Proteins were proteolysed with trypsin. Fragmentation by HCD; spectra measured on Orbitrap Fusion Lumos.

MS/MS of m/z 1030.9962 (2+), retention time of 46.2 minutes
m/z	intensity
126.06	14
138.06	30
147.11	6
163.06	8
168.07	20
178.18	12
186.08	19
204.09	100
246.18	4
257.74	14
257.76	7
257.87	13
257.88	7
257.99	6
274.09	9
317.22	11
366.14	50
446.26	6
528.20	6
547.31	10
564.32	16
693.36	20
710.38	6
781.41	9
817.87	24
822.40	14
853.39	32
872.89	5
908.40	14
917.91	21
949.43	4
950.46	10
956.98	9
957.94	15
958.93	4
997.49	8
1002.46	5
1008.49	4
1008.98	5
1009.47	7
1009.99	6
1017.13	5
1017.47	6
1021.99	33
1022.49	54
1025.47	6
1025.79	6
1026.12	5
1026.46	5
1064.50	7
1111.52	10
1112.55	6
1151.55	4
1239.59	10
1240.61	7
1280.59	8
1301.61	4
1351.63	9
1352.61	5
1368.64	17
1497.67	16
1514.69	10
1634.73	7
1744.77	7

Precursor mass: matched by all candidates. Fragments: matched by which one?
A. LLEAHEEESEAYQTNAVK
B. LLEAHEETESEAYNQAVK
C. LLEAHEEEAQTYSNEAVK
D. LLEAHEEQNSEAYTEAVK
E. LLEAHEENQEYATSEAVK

Answer: D, LLEAHEEQNSEAYTEAVK.

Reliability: firm
Fragment annotation: 147.11 -> y1, 246.18 -> y2, 317.22 -> y3, 446.26 -> y4, 547.31 -> y5, 564.32 -> b5, 693.36 -> b6, 710.38 -> y6, 781.41 -> y7, 817.87 -> y14++, 822.40 -> b7, 853.39 -> y15++, 872.89 -> b15++, 908.40 -> b16++, 917.91 -> y16++, 949.43 -> b17-NH3++, 950.46 -> b8, 957.94 -> b17++, 997.49 -> y9, 1021.99 -> parent-H2O++, 1022.49 -> parent-NH3++, 1064.50 -> b9, 1111.52 -> y10, 1151.55 -> b10, 1239.59 -> y11, 1280.59 -> b11, 1351.63 -> b12, 1368.64 -> y12, 1497.67 -> y13, 1514.69 -> b13, 1634.73 -> y14, 1744.77 -> b15